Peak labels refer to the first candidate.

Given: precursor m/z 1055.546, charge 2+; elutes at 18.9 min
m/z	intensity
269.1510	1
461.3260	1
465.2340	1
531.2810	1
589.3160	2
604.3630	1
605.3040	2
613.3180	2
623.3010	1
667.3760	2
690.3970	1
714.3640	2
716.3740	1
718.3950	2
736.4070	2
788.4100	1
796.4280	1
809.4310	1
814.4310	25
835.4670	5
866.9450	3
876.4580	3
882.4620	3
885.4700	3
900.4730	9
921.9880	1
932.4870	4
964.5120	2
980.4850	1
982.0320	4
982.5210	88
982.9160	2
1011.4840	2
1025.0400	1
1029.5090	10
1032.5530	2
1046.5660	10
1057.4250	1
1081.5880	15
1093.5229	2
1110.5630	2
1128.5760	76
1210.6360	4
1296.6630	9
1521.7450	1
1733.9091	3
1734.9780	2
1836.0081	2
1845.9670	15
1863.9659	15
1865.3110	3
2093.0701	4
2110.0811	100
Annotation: b2 (269.15) | y6 (589.32) | b5 (613.32) | b6 (714.36) | b15-17(2+) (788.41) | y8-18 (796.43) | y8 (814.43) | b17-18(2+) (866.95) | b8-18 (882.46) | y9 (885.47) | b8 (900.47) | b18(2+) (932.49) | y10-18 (964.51) | b19(2+) (982.03) | y10 (982.52) | b9-18 (1011.48) | b9 (1029.51) | y11 (1081.59) | b10-18 (1110.56) | b10 (1128.58) | y12 (1210.64) | b12 (1296.66) | b18-18 (1845.97) | b18 (1863.97) | prec (2110.08)
Proposed peptide: (+26.02)-IETDKTSVEVPAPQAGTIVE - fairly confident
Modified residues: an acetaldehyde adduct on the N-terminus | Matched intensity: 87% | Cleavages seen: 11 of 19 | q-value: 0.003 | Source protein: Dihydrolipoyllysine-residue succinyltransferase component of 2-oxoglutarate dehydrogenase complex, mitochondrial (dlst-1, O45148) | Position in protein: 99-118 | Taxon: Caenorhabditis elegans | Observed mass: 2109.077 Da | Order taken from the database: I1-E2, T3-K5, S7-V8, P13-Q14, A15-I18

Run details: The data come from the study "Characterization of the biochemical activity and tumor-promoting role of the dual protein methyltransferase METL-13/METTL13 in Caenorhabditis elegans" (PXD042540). Sampled organism(s): Caenorhabditis elegans. Proteins were proteolysed with Glu-C.